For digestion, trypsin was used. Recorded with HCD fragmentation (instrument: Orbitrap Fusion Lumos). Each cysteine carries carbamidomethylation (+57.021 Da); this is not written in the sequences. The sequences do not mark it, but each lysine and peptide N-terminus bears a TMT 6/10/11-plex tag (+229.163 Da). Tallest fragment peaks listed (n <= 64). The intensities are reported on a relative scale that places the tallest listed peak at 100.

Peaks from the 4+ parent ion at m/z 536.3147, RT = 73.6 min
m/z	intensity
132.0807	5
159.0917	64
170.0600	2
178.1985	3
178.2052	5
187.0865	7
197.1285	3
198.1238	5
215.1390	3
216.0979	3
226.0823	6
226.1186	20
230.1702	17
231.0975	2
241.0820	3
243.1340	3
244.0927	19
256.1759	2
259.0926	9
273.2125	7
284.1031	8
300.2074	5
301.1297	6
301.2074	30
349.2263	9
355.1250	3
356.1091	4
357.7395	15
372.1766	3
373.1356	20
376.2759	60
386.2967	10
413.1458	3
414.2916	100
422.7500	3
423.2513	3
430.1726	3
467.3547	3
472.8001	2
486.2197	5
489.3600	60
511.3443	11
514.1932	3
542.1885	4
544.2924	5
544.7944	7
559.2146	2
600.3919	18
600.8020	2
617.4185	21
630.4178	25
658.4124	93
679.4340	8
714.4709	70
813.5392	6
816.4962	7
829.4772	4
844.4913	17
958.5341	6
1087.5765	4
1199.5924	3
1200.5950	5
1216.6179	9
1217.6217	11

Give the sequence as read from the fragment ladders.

The neutral mass of the precursor (m/z 536.3147, 4+) is 2141.230 Da.

Stepping through the y ions from the C-terminus, beginning from water plus a proton (19.018):
y1 376.2759: +357.2581 = K(+229.16)
y2 489.3600: +113.0841 = L/I
y3 617.4185: +128.0585 = Q
y4 714.4709: +97.0524 = P
y5 813.5392: +99.0683 = V
From the last y ion to the intact peptide (MH+): 1328.70 = a stretch that the mass alone does not identify

From a start of one proton (1.007), the b ions read from the N-terminal end:
b1 301.2074: +300.2001 = A with the terminal +229.16
b2 414.2916: +113.0842 = L/I
b3 511.3443: +97.0527 = P
b4 658.4124: +147.0681 = F
b5 844.4913: +186.0789 = W
b6 958.5341: +114.0428 = N
b7 1087.5765: +129.0424 = E
b8 1216.6179: +129.0414 = E

Between the cleavages of b 1216.6179 and y 813.5392, by the precursor mass: 113.09 = L/I

The matched sequence, ALPFWNEEIVPQIK, has a theoretical mass of 2141.229 Da. Note that the steps do not separate L from I.

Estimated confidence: very strong, 99%
Fragment assignments:
  414.29 b2
  658.41 b4
  714.47 y4
  159.09 imm(W)
  376.28 y1
  489.36 y2
  301.21 b1
  630.42 a4
  617.42 y3
  373.14 NEE internal
  226.12 PQ internal
  244.09 NE internal
  600.39 y3-NH3
  230.17 cleaved tag
  844.49 b5
  357.74 y4^2
  1217.62 b8 iso1
  511.34 b3
  386.30 a2
  349.23 y4-NH3^2
  1216.62 b8
  259.09 EE internal
  273.21 a1
  816.50 a5
  958.53 b6
  226.08 NE-H2O internal
  813.54 y5
  301.13 WN internal
  198.12 PQ-CO internal
  544.29 LPFW internal
  486.22 NEEI internal
  1087.58 b7
  216.10 NE-CO internal
  197.13 VP internal
  1199.59 b8-NH3
  430.17 WNE internal
  372.18 EEI internal
  215.14 EI-CO internal
  241.08 EE-H2O internal
  243.13 EI internal
  355.13 NEE-H2O internal
  559.21 WNEE internal
  231.10 EE-CO internal